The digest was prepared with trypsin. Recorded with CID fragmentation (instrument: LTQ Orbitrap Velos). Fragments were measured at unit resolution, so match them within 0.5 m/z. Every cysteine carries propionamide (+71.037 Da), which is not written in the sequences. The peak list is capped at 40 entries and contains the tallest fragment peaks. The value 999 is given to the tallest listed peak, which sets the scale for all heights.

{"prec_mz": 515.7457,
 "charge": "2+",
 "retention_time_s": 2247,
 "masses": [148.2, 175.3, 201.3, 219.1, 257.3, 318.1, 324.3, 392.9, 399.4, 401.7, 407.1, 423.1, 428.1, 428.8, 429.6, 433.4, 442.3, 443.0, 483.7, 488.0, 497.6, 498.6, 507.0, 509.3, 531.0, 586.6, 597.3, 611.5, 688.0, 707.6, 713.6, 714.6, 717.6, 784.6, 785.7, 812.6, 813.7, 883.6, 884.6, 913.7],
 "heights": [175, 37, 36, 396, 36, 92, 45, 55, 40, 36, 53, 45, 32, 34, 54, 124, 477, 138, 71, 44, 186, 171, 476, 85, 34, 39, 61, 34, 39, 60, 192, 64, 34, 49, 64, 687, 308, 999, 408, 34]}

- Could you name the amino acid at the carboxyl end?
  Residue: glutamate (E).

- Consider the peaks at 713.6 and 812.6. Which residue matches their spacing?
  For a gap of 99.0, the match is valine (V), with residue mass 99.1.

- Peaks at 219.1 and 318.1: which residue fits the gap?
  The spacing comes out at 99.0. That corresponds to valine (V), residue mass 99.1.

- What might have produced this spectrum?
  - SVHPYEVAE: 98%

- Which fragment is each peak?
  148.2 y1, 219.1 y2, 318.1 y3, 707.6 y6, 423.1 y7^2, 324.3 b3, 713.6 b6, 812.6 b7, 883.6 b8, 442.3 b8^2, 201.3 y2-H2O, 433.4 b8-H2O^2, 784.6 a7, 507.0 precursor-H2O^2, 714.6 b6+i, 813.7 b7+i, 884.6 b8+i

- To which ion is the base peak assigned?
  What appears at m/z 883.6 is b8, namely the first 8 residues (SVHPYEVA), charge 1+.

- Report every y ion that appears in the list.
  y1, y2, y3, y6 and y7.